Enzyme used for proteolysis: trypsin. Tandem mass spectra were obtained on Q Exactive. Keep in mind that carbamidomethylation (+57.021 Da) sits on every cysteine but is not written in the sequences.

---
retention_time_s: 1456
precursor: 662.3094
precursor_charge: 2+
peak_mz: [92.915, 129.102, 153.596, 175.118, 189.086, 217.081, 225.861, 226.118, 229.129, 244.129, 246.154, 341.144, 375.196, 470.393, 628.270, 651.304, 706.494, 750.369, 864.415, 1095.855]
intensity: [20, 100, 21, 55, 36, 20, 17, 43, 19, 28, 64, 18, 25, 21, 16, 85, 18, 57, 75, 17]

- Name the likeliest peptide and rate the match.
  1. SEDKNVFEEAR (0.99)

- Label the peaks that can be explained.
  651.304 → y5
864.415 → y7
246.154 → y2
750.369 → y6
175.118 → y1
189.086 → a2
244.129 → internal DK
375.196 → y3
217.081 → b2
229.129 → y2-17

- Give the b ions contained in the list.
  b2.

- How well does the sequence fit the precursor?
  Referenced to the computed m/z of 662.3124, the error is -4.5 ppm.

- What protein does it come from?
  fructose-bisphosphate aldolase (fbaB, A0A0K2GFX6), residues 257 to 267.